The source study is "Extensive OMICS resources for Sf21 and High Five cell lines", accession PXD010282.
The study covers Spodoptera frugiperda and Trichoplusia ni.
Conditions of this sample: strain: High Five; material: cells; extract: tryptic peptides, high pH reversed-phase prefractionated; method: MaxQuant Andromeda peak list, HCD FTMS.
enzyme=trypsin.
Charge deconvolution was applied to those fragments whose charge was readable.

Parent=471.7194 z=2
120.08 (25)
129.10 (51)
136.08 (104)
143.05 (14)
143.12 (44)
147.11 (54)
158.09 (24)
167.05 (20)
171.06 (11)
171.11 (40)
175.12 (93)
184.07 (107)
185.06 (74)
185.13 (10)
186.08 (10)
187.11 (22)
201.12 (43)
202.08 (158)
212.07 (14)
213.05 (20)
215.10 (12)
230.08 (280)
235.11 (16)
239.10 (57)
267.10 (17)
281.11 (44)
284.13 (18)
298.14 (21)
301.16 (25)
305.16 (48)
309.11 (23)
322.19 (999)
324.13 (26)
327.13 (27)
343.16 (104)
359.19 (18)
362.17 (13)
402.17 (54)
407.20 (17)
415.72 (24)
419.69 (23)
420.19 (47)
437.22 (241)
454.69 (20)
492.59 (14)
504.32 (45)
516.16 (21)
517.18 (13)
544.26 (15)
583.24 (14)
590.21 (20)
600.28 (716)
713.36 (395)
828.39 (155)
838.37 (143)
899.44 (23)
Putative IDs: {"NDLYDFR": 0.99}
Modifications: none | Calculated monoisotopic mass: 941.4243 Da | Precursor mass error: -0.1 ppm | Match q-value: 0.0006 | Precursor neutral mass: 941.424 Da
Annotated peaks: 120.08 [imm(F)], 136.08 [imm(Y)], 158.09 [y1-NH3], 175.12 [y1], 202.08 [a2], 212.07 [b2-H2O], 213.05 [b2-NH3], 230.08 [b2], 305.16 [y2-NH3], 322.19 [y2], 343.16 [b3], 420.19 [y3-NH3], 437.22 [y3], 600.28 [y4], 713.36 [y5], 828.39 [y6]